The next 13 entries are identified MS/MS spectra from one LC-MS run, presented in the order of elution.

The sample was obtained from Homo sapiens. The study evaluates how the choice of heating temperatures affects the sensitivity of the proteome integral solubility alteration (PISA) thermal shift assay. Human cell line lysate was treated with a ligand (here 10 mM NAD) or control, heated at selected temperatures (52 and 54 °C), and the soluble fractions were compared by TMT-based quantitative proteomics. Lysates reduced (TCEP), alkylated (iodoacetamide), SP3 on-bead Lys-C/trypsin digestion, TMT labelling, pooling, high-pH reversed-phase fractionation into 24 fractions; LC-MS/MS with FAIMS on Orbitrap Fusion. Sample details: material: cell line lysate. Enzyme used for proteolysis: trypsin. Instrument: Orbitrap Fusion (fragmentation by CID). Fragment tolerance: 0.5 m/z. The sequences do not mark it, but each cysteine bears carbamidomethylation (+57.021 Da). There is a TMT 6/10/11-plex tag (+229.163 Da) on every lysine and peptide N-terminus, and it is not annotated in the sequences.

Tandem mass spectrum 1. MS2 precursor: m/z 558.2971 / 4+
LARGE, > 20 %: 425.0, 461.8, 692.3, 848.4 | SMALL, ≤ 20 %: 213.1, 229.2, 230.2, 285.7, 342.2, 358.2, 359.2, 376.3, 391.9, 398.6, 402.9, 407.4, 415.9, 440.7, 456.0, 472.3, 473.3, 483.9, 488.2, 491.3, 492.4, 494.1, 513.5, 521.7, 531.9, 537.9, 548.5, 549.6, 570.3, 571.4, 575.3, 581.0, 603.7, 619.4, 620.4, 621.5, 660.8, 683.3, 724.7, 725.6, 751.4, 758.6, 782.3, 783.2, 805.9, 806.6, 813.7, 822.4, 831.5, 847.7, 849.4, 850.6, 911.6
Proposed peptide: QPDPDENKPMEDK (confidence 99%)
Fragment annotation:
- b8++, 692.3
- y5++, 425.0
- y5, 848.4
- b3, 570.3
- y5 isotope, 849.4
- b6++, 456.0
- y7++, 660.8
- b8-NH3++ or b8-H2O++, 683.3
- y6++, 603.7
- y3, 620.4
- y2, 491.3
- b1, 358.2
- b3 isotope, 571.4
- b5, 782.3
- y3 isotope, 621.5
- y2 isotope, 492.4
- b5 isotope, 783.2
- b1 isotope, 359.2

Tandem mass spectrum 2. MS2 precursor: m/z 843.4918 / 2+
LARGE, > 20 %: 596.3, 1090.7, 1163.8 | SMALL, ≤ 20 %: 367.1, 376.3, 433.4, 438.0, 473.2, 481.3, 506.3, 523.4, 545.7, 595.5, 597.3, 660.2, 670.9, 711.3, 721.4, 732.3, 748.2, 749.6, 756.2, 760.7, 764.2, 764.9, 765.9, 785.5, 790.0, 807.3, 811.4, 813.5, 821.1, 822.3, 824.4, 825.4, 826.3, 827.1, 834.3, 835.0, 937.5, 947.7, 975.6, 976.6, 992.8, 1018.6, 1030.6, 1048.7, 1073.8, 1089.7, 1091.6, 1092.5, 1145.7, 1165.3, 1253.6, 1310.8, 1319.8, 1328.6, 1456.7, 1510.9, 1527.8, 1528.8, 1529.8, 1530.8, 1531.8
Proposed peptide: HRPELIDYGK (confidence 99%)
Fragment annotation:
- b7, 1090.7
- y3, 596.3
- y8, 1163.8
- b7 isotope, 1091.6
- b4, 749.6
- y6, 937.5
- y4, 711.3
- b2, 523.4
- b6, 975.6
- y3 isotope, 597.3
- b1, 367.1
- y1, 376.3
- b7-NH3, 1073.8
- b8, 1253.6
- y2, 433.4
- b9, 1310.8
- y7-H2O, 1048.7
- a6, 947.7
- y5, 824.4
- y8-H2O, 1145.7
- b2-NH3, 506.3
- b4-NH3, 732.3
- b6 isotope, 976.6

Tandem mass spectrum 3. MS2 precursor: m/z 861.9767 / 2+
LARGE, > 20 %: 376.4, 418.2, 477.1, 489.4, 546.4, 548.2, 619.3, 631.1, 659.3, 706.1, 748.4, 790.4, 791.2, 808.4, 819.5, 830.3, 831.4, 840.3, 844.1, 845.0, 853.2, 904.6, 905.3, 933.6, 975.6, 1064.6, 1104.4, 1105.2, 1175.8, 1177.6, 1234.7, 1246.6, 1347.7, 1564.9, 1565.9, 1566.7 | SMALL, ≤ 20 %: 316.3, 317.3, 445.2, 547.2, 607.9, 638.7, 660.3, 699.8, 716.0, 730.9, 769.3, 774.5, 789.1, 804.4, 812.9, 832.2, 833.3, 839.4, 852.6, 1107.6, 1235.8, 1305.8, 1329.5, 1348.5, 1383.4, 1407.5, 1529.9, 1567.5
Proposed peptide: STAGIMNAEAATK (confidence 99%)
Fragment annotation:
- precursor-H2O++, 853.2
- y6, 819.5
- b11, 1246.6
- y7, 933.6
- y10, 1234.7
- b9, 1104.4
- y8, 1064.6
- y9, 1177.6
- b5, 659.3
- b12, 1347.7
- b7, 904.6
- y4, 619.3
- b4, 546.4
- b2, 418.2
- b6, 790.4
- b10, 1175.8
- b3, 489.4
- y5, 748.4
- y2, 477.1
- y3, 548.2
- b8, 975.6
- y1, 376.4
- y11, 1305.8
- b12 isotope, 1348.5
- b5 isotope, 660.3
- b1, 317.3
- y10 isotope, 1235.8

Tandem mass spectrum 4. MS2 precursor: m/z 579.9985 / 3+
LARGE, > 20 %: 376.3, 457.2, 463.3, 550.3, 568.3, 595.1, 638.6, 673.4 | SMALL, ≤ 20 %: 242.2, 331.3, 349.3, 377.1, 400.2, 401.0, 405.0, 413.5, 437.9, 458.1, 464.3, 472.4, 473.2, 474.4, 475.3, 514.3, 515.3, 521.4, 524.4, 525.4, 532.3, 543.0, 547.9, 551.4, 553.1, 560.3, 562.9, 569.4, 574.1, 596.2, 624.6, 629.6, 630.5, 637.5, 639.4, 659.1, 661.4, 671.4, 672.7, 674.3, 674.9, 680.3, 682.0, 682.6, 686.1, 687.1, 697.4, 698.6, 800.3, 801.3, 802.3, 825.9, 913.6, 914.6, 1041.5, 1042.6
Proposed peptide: ALQEELQFSSK (confidence 99%)
Fragment annotation:
- b8++, 595.1
- b9++, 638.6
- y1, 376.3
- y3, 550.3
- b6++, 457.2
- y2, 463.3
- precursor-H2O+++, 574.1
- y4, 697.4
- b5, 800.3
- b7++, 521.4
- b10++, 682.0
- y1 isotope, 377.1
- b6, 913.6
- y3 isotope, 551.4
- y2 isotope, 464.3
- a3, 514.3
- b7, 1041.5
- b5 isotope, 801.3
- b3-H2O, 524.4
- b7 isotope, 1042.6
- y3-H2O, 532.3
- b4, 671.4
- b6 isotope, 914.6

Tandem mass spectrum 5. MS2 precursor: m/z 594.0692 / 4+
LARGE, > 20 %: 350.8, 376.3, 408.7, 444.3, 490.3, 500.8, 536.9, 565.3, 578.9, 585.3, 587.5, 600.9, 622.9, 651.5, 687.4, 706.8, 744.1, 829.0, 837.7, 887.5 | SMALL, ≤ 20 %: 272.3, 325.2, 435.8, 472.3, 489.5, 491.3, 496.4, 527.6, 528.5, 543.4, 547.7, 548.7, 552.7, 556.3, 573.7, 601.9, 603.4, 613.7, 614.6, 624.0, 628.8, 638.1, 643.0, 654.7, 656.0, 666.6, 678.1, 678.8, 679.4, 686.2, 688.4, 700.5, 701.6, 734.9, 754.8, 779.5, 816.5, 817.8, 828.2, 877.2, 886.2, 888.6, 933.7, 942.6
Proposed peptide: EAISDAALEATENEPLNK (confidence 99%)
Fragment annotation:
- y9++, 622.9
- y3-H2O, 585.3
- b9++, 565.3
- y10++, 687.4
- y4++, 350.8
- y8++, 587.5
- y2, 490.3
- b14++, 837.7
- b11++, 651.5
- b7, 887.5
- y11++, 744.1
- y7++, 536.9
- b10++, 600.9
- y1, 376.3
- b12-H2O++, 706.8
- b7 isotope, 888.6
- y2-H2O or y6++, 472.3
- y4, 700.5
- y2 isotope, 491.3
- b15++, 886.2
- b6, 816.5
- b3, 543.4
- y3, 603.4
- y12++, 779.5
- b16++, 942.6
- y4 isotope, 701.6

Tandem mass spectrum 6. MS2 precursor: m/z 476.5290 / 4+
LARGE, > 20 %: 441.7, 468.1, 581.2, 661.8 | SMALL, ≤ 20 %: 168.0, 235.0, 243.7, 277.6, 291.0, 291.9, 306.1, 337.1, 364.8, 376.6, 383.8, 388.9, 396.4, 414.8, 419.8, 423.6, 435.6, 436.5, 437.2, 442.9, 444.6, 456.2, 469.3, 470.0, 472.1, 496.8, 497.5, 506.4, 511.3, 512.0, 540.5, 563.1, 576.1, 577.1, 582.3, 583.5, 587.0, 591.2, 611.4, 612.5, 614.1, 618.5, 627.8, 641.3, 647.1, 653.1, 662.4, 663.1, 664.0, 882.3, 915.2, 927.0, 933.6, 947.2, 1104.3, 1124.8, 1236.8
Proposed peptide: THLPTIESAIHSVLR (confidence 98%)
Fragment annotation:
- y8++ or y12+++, 441.7
- b3 or b9-H2O++, 581.2
- b2, 468.1
- y12++, 661.8
- y12-H2O++, 653.1
- precursor-H2O++++, 472.1
- y10++, 563.1
- b10++, 647.1
- y5, 611.4

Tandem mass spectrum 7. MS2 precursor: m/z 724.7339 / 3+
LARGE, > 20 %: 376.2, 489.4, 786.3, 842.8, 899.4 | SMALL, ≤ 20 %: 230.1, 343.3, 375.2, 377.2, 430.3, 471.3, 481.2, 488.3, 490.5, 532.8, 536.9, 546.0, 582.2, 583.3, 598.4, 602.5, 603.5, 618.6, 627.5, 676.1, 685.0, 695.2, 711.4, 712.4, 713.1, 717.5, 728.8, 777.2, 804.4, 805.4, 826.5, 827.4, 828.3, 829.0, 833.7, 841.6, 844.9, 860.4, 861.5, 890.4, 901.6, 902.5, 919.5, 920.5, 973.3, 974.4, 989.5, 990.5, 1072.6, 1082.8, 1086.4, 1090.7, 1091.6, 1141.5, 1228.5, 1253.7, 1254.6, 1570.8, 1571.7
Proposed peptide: ISPAIDYTYDSDILK (confidence 99%)
Fragment annotation:
- b13++, 842.8
- b14++, 899.4
- y2, 489.4
- y1, 376.2
- b12++, 786.3
- b9-H2O++, 618.6
- y2 isotope, 490.5
- b5, 711.4
- y1 isotope, 377.2
- y3, 602.5
- b8++, 546.0
- b7, 989.5
- b8, 1090.7
- b8-H2O++, 536.9
- y4, 717.5
- b2, 430.3
- b7 isotope, 990.5
- b5 isotope, 712.4
- b6, 826.5
- b12, 1570.8
- y6, 919.5
- b10++, 685.0
- b1, 343.3
- b12 isotope, 1571.7
- b9++, 627.5
- b8 isotope, 1091.6
- y6-H2O, 901.6
- y5, 804.4
- b6 isotope, 827.4
- y3 isotope, 603.5
- y6 isotope, 920.5
- b9, 1253.7
- y6-H2O isotope, 902.5
- y5 isotope, 805.4
- b4, 598.4

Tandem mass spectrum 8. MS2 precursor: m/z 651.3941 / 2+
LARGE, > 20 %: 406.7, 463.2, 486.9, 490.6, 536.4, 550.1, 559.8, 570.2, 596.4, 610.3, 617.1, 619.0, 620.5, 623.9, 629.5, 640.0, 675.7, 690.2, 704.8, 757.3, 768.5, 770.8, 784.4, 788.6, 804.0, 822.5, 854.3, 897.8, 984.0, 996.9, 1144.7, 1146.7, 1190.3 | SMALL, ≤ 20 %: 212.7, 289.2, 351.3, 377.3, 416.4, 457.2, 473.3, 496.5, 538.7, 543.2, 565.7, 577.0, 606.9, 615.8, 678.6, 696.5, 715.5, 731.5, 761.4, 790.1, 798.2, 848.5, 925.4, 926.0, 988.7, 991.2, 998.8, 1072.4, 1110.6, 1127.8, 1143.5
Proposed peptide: GGILIELAMR (confidence 90%)
Fragment annotation:
- b4, 570.2
- y2-NH3, 289.2
- y6-NH3, 715.5
- y4-NH3, 473.3
- b3, 457.2
- y3, 377.3
- b9, 1127.8

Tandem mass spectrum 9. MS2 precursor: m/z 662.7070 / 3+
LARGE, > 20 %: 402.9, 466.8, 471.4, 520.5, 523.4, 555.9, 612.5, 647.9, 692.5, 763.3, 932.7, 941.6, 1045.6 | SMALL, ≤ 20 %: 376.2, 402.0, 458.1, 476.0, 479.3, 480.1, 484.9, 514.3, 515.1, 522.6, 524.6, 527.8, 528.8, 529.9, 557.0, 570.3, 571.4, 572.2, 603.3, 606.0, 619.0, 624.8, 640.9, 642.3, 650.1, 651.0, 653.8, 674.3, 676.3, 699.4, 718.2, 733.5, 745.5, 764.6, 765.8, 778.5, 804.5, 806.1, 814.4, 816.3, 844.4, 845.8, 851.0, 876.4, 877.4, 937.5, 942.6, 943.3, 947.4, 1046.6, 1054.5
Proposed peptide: VSFLGAQLPPEVAAMAR (confidence 90%)
Fragment annotation:
- y9, 941.6
- b8++, 523.4
- y9++, 471.4
- b8, 1045.6
- b6++, 402.9
- b7, 932.7
- b7++, 466.8
- y9 isotope, 942.6
- b5, 733.5
- b8 isotope, 1046.6
- y10++, 527.8
- y8, 844.4
- b6, 804.5

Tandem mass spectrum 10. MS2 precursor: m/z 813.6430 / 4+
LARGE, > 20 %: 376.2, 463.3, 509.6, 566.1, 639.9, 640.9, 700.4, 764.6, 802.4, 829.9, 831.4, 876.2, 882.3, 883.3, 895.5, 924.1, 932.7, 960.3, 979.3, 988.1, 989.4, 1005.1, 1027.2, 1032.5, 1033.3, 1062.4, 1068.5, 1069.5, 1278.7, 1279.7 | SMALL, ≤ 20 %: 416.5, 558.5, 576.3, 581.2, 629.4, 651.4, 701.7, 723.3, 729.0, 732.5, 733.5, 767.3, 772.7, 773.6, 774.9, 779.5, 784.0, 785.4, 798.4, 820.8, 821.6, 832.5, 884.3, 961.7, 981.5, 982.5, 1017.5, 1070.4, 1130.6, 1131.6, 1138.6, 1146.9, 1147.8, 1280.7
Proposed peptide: EAQAAMEGLNGQDLMGQPISVDWCFVR (confidence 99%)
Fragment annotation:
- y10++, 639.9
- b14++, 829.9
- b5, 700.4
- y6, 882.3
- y8, 1068.5
- y10, 1278.7
- y8 isotope, 1069.5
- b18-H2O++, 1027.2
- b6, 831.4
- y6 isotope, 883.3
- b9, 1130.6
- y7, 981.5
- y12++, 732.5
- b9 isotope, 1131.6
- y4, 581.2
- y13++, 798.4
- y7 isotope, 982.5
- b6 isotope, 832.5
- b4, 629.4
- y5, 767.3
- b8, 1017.5
- y20++, 1146.9

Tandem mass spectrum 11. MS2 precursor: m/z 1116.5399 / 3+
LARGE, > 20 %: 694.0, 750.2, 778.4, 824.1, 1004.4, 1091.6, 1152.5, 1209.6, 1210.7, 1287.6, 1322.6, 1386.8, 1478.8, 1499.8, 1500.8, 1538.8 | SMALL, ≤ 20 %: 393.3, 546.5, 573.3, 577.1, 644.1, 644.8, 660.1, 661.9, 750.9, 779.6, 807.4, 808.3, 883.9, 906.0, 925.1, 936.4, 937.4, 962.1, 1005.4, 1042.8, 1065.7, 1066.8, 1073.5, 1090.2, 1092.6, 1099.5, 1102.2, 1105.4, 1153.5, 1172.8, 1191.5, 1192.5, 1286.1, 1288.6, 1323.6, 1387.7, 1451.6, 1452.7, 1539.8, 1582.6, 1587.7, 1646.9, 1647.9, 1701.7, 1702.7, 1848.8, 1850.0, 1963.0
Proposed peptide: YPSSNPESPVVIFYSEIGSEEFSNFHR (confidence 99%)
Fragment annotation:
- y10, 1209.6
- b8, 1091.6
- b11++, 694.0
- b5, 778.4
- b11, 1386.8
- b12, 1499.8
- y10 isotope, 1210.7
- y13, 1538.8
- b7 or b16-H2O++, 1004.4
- y9, 1152.5
- b10, 1287.6
- y11, 1322.6
- b12 isotope, 1500.8
- b13++, 824.1
- y6, 807.4
- b11 isotope, 1387.7
- b26++, 1587.7
- b8 isotope, 1092.6
- y13 isotope, 1539.8
- y7, 936.4
- b13, 1646.9
- b8-H2O, 1073.5
- y14, 1701.7
- y11 isotope, 1323.6
- y7 isotope, 937.4
- y15 isotope, 1850.0
- y12, 1451.6
- b1, 393.3
- b10 isotope, 1288.6
- y11++, 661.9
- y15++, 925.1
- b13 isotope, 1647.9
- y12 isotope, 1452.7
- b8++, 546.5
- y20++, 1172.8
- y15, 1848.8
- b5 isotope, 779.6
- y6 isotope, 808.3
- y10-NH3, 1192.5
- y9 isotope, 1153.5
- y9++, 577.1
- y10-H2O, 1191.5
- y4, 573.3

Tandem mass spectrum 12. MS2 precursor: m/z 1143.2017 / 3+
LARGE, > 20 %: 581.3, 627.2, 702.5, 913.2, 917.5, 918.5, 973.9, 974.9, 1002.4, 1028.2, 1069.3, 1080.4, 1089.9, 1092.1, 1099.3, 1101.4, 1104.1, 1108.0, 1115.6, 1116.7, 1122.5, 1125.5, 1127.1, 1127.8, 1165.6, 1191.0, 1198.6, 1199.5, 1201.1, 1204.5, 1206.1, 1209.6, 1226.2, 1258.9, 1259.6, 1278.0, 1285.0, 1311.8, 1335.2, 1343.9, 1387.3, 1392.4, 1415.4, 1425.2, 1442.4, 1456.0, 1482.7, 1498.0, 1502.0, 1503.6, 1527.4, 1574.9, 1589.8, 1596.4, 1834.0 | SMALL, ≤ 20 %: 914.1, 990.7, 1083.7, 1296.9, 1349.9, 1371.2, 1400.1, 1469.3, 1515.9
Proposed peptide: GM(+15.99)EQFPHLAFWQDLGNLVADGCDFVCR (confidence 90%)
Fragment annotation:
- b17++, 1115.6
- y19++, 1122.5
- y9, 1099.3
- y10, 1198.6
- y10 isotope, 1199.5
- y7, 913.2
- y11, 1311.8
- y8, 1028.2
- b10++, 702.5
- b15++, 1002.4
- y13, 1482.7
- b23-H2O++ or b23-NH3++, 1415.4
- b21-NH3++ or b21-H2O++, 1278.0
- b14++, 973.9
- y4, 581.3
- b11, 1589.8
- b24++ or y25++, 1498.0
- y7 isotope, 914.1

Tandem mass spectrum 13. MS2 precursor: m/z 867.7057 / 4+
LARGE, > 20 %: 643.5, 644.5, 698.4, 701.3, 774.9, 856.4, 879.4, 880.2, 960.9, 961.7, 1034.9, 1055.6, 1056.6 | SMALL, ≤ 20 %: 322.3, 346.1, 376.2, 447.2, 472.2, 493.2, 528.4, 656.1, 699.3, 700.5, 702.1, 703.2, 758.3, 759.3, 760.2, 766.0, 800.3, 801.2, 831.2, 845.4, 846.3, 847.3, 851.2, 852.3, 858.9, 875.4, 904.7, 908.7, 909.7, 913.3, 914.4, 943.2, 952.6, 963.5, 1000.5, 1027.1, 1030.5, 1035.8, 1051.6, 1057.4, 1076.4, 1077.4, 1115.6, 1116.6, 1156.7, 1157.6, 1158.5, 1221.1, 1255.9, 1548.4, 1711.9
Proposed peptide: ELPEPLFTDEFYPNFAEGIALSDPVAK (confidence 99%)
Fragment annotation:
- b11++, 774.9
- y4, 643.5
- b14++, 961.7
- b12++, 856.4
- y17++ or b15++, 1034.9
- b7, 1055.6
- y15++, 879.4
- y16++, 960.9
- b4, 698.4
- y4 isotope, 644.5
- b7 isotope, 1056.6
- y12++, 700.5
- y5, 758.3
- b6, 908.7
- y3-H2O or b7++, 528.4
- b13++, 904.7
- y6, 845.4
- y4++, 322.3
- y2, 447.2
- b4 isotope, 699.3
- b2, 472.2
- y1, 376.2
- b6 isotope, 909.7
- b20++, 1255.9
- y14++, 831.2